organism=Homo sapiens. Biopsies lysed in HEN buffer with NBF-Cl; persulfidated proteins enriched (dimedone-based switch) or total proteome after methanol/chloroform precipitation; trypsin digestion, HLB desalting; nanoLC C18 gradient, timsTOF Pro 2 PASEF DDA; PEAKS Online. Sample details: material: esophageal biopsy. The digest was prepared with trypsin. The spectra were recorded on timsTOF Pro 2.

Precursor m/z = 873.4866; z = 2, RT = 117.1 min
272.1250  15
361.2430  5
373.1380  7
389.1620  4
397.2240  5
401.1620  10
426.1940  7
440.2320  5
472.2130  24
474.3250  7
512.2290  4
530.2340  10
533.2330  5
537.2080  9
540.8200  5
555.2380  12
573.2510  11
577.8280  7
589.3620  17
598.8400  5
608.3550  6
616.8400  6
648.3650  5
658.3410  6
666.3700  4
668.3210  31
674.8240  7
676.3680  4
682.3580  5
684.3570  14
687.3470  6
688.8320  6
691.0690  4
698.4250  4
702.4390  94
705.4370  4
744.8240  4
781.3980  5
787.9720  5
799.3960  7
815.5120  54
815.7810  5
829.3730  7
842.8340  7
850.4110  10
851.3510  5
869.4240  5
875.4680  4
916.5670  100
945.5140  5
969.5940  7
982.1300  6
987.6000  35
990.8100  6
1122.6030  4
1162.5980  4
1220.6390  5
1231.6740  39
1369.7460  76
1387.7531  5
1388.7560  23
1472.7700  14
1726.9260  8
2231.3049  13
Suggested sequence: MVKGVDEATIIDILTK (firm)
Elemental formula: C77H136N18O25S; Share of listed intensity explained: 56%; Bonds covered: 9 of 15; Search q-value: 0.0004; Source protein: Annexin A1 (ANXA1, P04083); Protein positions: 56-71; Termini: one end was not made by the enzyme
Ions assigned: 916.5670 = y8, 702.4390 = y6, 1369.7460 = y13-H2O, 815.5120 = y7, 1231.6740 = y11, 987.6000 = y9, 589.3620 = y5, 272.1250 = internal GVD, 684.3570 = b13-H2O^2, 401.1620 = internal GVDE, 474.3250 = y4, 969.5940 = y9-H2O, 1387.7531 = y13, 361.2430 = y3